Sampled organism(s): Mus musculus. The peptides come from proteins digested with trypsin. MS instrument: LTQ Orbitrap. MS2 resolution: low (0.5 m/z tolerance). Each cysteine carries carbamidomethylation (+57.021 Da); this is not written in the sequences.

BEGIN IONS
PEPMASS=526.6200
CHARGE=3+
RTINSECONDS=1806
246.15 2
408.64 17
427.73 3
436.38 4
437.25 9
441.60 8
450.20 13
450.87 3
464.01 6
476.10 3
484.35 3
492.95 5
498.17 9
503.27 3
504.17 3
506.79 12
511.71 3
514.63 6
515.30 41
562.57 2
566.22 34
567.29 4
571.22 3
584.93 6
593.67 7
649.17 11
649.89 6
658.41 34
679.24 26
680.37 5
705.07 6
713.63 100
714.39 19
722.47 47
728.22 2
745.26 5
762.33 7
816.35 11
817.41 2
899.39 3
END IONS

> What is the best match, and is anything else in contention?
K(+6)QEELQHLEQQR(+6)
Reliability: 99%

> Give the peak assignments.
y11^2 (722.47), y10^2 (658.41), y4 (566.22), y5 (679.24), y6^2 (408.64), b7^2 (450.20), b8^2 (506.79), y10-H2O^2 (649.17), y6 (816.35), b8-NH3^2 or b8-H2O^2 (498.17), y3 (437.25), b7-H2O^2 or b7-NH3^2 (441.60), y9^2 (593.67), b6 (762.33), y5+i (680.37), y4+i (567.29), b4-NH3 (504.17), b7 (899.39), b4-H2O (503.27), b9^2 (571.22), b2-NH3 (246.15), y6+i (817.41)

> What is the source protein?
Plectin (Plec, Q9QXS1), residues 2714 to 2725.

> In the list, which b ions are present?
b6, b7, b8 and b9.

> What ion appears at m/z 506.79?
m/z 506.79 = b8^2; the first 8 residues (KQEELQHL), charge 2+.